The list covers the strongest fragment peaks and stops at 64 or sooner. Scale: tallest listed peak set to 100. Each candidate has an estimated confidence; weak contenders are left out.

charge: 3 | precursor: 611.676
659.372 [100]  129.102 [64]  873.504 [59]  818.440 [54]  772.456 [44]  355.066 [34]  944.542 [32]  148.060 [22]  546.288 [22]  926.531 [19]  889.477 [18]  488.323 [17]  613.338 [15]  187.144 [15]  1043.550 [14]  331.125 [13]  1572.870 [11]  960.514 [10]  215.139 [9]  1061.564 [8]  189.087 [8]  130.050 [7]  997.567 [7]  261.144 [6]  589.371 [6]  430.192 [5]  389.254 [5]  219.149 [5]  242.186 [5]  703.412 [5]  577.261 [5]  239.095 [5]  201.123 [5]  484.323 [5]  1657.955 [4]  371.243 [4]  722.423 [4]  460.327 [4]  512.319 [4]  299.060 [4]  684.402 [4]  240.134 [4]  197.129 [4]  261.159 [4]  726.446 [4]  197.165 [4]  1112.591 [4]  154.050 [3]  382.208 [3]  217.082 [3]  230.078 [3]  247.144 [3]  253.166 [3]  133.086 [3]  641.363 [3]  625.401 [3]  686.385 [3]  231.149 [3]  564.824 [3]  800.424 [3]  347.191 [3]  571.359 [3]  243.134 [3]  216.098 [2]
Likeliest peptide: KLFVTNDAATILRELE
Probability: 99%
Not ruled out: none
Chemical formula: C82H137N21O26
Explained intensity: 76%
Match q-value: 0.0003
Protein: T-complex protein 1 subunit theta (CCT8, P50990)
Residues: 62-77
Neutral mass: 1832.006 Da
Fragment annotation:
- y1-H2O, 130.050
- y1, 148.060
- int TI-CO, 187.144
- int TI-H2O, 197.129
- int VT, 201.123
- int TI, 215.139
- int TN, 216.098
- int FV-CO, 219.149
- int ND, 230.078
- b2, 242.186
- y2-H2O, 243.134
- int FV, 247.144
- y2, 261.144
- int LF, 261.159
- int TND, 331.125
- b3-H2O, 371.243
- b3, 389.254
- int VTND, 430.192
- a4, 460.327
- int TILR, 484.323
- b4, 488.323
- int ILRE, 512.319
- y4, 546.288
- b5-H2O, 571.359
- b5, 589.371
- y5-H2O, 641.363
- y5, 659.372
- b6-NH3, 686.385
- b6, 703.412
- b13^2, 722.423
- y6, 772.456
- b7-H2O, 800.424
- b7, 818.440
- y7, 873.504
- b8, 889.477
- y8-H2O, 926.531
- y8, 944.542
- b9, 960.514
- y9-H2O, 997.567
- b10-H2O, 1043.550
- b10, 1061.564
- y10-H2O, 1112.591
- b14, 1572.870

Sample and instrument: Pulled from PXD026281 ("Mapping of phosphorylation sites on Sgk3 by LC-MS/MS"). Derived from Homo sapiens. Sample details: strain: HEK 293T cells (expression host); material: purified recombinant Sgk3 protein; extract: GluC digest. Digestion: Glu-C. Tandem mass spectra were obtained on Q Exactive. The peak lists were processed by MaxQuant, which moves fragments of known charge to their 1+ m/z.